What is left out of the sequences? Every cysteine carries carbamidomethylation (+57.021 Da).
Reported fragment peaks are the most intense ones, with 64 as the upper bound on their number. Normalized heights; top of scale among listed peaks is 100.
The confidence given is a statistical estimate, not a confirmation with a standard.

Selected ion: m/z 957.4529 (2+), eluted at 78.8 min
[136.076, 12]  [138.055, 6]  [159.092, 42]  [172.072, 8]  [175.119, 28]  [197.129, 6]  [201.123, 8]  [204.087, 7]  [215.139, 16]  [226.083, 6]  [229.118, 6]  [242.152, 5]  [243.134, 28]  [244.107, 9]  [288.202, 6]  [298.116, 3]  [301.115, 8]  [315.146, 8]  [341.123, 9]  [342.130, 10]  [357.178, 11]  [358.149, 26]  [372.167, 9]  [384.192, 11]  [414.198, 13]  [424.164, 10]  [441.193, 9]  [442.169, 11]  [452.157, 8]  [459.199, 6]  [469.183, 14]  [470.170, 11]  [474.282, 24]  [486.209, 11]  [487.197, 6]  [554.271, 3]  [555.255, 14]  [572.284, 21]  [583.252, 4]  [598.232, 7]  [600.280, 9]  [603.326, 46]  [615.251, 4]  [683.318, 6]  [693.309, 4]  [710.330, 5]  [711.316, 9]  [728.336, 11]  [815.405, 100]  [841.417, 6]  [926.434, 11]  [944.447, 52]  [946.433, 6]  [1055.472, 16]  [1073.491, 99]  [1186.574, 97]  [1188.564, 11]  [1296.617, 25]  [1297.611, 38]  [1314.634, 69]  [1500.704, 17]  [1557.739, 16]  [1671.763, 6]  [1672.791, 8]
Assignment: IENGWQIEEPDEWLR
Estimated probability: 99%
PTMs: none
Elemental formula: C86H124N22O28
Calculated monoisotopic mass: 1912.8955 Da
Explained intensity: 82%
Bond coverage: 12 of 14
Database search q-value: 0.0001
Neutral mass: 1912.891 Da
Order taken from the database: I1-E2, P10-D11
Ions assigned:
| m/z | ion |
|---|---|
| 175.119 | y1 |
| 288.202 | y2 |
| 474.282 | y3 |
| 603.326 | y4 |
| 815.405 | y6 |
| 944.447 | y7 |
| 1073.491 | y8 |
| 1186.574 | y9 |
| 1314.634 | y10 |
| 1500.704 | y11 |
| 1557.739 | y12 |
| 1671.763 | y13 |
| 243.134 | b2 |
| 357.178 | b3 |
| 414.198 | b4 |
| 600.280 | b5 |
| 728.336 | b6 |
| 841.417 | b7 |
| 926.434 | y7-H2O |
| 1055.472 | y8-H2O |
| 1296.617 | y10-H2O |
| 1297.611 | y10-NH3 |
| 583.252 | b5-NH3 |
| 710.330 | b6-H2O |
| 711.316 | b6-NH3 |
| 215.139 | a2 |
| 572.284 | a5 |
| 172.072 | NG internal |
| 242.152 | QI internal |
| 244.107 | GW internal |
| 301.115 | ENG internal |
| 315.146 | WQ internal |
| 342.130 | EPD internal |
| 358.149 | NGW internal |
| 372.167 | GWQ internal |
| 486.209 | NGWQ internal |
| 487.197 | ENGW internal |
| 159.092 | W immonium |

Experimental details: Organism(s): Dreissena polymorpha. Digestion protease: trypsin. The peptides were measured on Q Exactive HF.